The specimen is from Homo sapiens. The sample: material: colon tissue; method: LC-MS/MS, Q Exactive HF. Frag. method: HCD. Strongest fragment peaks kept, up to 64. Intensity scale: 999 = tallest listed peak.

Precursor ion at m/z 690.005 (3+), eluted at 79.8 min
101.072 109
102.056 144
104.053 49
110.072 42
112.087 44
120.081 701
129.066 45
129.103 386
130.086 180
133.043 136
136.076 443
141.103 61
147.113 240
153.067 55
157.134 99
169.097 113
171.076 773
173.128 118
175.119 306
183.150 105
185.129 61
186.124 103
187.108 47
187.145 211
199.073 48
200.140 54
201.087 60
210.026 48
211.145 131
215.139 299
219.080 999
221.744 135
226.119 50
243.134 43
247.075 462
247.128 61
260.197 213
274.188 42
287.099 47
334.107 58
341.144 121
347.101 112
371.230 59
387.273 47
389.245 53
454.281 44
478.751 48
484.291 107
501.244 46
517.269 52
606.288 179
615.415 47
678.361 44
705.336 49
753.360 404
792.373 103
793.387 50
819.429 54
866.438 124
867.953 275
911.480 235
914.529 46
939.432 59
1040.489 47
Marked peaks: 147.113 [y1]; 260.197 [y2]; 606.288 [y5]; 753.360 [y6]; 866.438 [y7]; 819.429 [y13++]; 867.953 [y14++]; 247.075 [b2]; 334.107 [b3]; 129.103 [y1-H2O]; 130.086 [y1-NH3]; 371.230 [y3-H2O]; 219.080 [a2]; 183.150 [internal PL-CO]; 211.145 [internal PL]; 215.139 [internal EL-CO]; 226.119 [internal PQ]; 243.134 [internal EL]; 347.101 [internal GC(cam)E]; 454.281 [internal SPLR]; 101.072 [immonium Q]; 102.056 [immonium E]; 104.053 [immonium M]; 112.087 [immonium R-NH3]; 120.081 [immonium F]; 133.043 [immonium C(cam)]; 136.076 [immonium Y]
Proposed peptides:
1. DMSPLRPQNYLFGC(cam)ELK [99%]
Formula: C91H142N24O27S2 | Calculated monoisotopic mass: 2066.9918 Da | Bond coverage: 8 of 16 | From protein: Nucleophosmin (NPM1, P06748) | Location: 8-24 | Neutral mass: 2066.993 Da | Stretches of unproven order: D1-M2, L5-Y10, G13-E15